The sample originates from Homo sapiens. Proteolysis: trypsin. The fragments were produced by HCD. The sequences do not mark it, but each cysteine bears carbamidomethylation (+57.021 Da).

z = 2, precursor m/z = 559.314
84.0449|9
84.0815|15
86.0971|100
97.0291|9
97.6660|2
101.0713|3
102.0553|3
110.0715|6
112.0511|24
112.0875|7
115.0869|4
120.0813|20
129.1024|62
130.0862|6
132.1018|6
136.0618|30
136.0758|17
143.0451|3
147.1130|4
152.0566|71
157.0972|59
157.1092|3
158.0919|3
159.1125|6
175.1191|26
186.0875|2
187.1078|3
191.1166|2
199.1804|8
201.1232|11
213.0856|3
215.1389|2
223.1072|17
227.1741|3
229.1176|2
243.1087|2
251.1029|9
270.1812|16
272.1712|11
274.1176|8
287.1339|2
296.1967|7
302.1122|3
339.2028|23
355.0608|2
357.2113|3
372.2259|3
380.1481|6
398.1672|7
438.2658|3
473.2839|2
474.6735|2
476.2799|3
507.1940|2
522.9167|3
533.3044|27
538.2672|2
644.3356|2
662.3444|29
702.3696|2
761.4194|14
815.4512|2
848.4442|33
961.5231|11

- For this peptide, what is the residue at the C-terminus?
  It is arginine (R).

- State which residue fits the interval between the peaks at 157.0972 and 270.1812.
  The match is leucine or isoleucine (L/I): gap 113.0840, residue mass 113.0841.

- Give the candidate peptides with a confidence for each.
  #1 [Carbamyl]-LLSVEGSTLR (prob. 99%)

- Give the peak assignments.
  - imm. L/I, 86.0971
- a1, 129.1024
- b1, 157.0972
- y8, 848.4442
- y6, 662.3444
- y5, 533.3044
- y1, 175.1191
- b3-18, 339.2028
- b2, 270.1812
- y7, 761.4194
- y9, 961.5231
- internal-LS, 201.1232
- imm. E-18, 84.0449
- imm. R-17, 112.0875
- internal-SV-28, 159.1125
- internal-SV, 187.1078
- y1-17, 158.0919
- imm. E, 102.0553
- y1-18, 157.1092
- b4-18, 438.2658
- y4, 476.2799
- y3-17, 372.2259
- b3, 357.2113
- internal-VE, 229.1176
- internal-TL, 215.1389
- y6-18, 644.3356

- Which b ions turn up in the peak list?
  b1, b2 and b3.

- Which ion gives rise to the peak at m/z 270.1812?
  m/z 270.1812: b2, the first 2 residues (LL), charge 1+.

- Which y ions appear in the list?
  y1, y4, y5, y6, y7, y8 and y9.

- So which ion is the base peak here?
  m/z 86.0971 is identified as imm. L/I, representing the immonium ion of leucine or isoleucine.